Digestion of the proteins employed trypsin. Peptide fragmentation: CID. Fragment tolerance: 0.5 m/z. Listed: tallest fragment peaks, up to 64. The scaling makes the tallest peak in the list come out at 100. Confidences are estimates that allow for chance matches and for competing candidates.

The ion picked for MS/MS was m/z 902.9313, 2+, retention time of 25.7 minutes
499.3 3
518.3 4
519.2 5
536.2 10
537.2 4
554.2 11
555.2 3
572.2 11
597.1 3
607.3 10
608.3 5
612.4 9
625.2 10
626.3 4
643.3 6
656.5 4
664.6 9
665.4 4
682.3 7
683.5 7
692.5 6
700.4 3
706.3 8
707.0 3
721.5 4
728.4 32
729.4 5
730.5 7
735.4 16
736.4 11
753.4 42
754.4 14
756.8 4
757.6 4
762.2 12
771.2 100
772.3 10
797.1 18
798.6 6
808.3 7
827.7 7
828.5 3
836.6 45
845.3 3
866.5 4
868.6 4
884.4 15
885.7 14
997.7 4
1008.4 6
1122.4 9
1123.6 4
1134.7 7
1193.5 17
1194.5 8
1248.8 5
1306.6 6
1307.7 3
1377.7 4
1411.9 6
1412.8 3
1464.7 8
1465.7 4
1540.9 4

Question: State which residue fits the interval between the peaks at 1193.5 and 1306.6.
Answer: Difference 113.1, in line with leucine or isoleucine (L/I) (residue mass 113.1).

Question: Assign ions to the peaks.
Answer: 808.3 = y6; 1008.4 = y8; 1122.4 = y9; 1193.5 = y10; 1306.6 = y11; 1377.7 = y12; 1464.7 = y13; 797.1 = y14++; 499.3 = b5; 612.4 = b6; 683.5 = b7; 868.6 = b9; 997.7 = b10; 1134.7 = b11; 1248.8 = b12; 1411.9 = b13; 1540.9 = b14; 771.2 = b14++; 836.6 = b15++; 1123.6 = y9 iso1; 1194.5 = y10 iso1; 1307.7 = y11 iso1; 1412.8 = b13 iso1; 1465.7 = y13 iso1

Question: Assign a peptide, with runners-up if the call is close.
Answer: VLKSAIANAEHNYEMD
Match confidence: 99%